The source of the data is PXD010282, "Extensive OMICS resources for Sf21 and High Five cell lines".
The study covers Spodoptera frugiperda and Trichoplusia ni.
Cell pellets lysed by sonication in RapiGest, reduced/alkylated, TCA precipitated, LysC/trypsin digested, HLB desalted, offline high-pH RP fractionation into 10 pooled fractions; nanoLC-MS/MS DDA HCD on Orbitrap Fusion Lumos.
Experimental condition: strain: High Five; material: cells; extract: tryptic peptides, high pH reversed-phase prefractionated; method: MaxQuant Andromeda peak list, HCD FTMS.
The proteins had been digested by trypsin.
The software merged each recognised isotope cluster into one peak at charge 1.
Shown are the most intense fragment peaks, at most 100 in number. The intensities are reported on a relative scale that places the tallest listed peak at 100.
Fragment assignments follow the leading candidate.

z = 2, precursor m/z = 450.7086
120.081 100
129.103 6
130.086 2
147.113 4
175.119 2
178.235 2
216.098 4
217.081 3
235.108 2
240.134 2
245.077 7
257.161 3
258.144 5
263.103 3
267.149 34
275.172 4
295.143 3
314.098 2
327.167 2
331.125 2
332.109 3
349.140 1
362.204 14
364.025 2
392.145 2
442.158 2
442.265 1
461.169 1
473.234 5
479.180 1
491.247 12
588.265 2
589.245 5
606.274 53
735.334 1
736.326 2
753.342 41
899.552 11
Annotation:
mz,ion
120.081,immonium F
129.103,y1-H2O
130.086,y1-NH3
147.113,y1
216.098,SQ internal
217.081,ES internal
235.108,FD-CO internal
245.077,DE internal
257.161,y2-H2O
258.144,y2-NH3
263.103,FD internal
267.149,a2
275.172,y2
295.143,b2
314.098,DES-H2O internal
332.109,DES internal
362.204,y3
392.145,FDE internal
473.234,y4-H2O
479.180,FDES internal
491.247,y4
588.265,y5-H2O
589.245,y5-NH3
606.274,y5
735.334,y6-H2O
753.342,y6
Interpretation: FFDESQK
Estimated probability: 99%
Calculated monoisotopic mass: 899.4025 Da
Precursor error: +0.2 ppm
Backbone bonds with an ion: 6 of 6
Source protein: Protein KRI1 homolog (LOC113501963, A0A7E5WEH8)
Organism: Trichoplusia ni
Order not shown by the fragments: none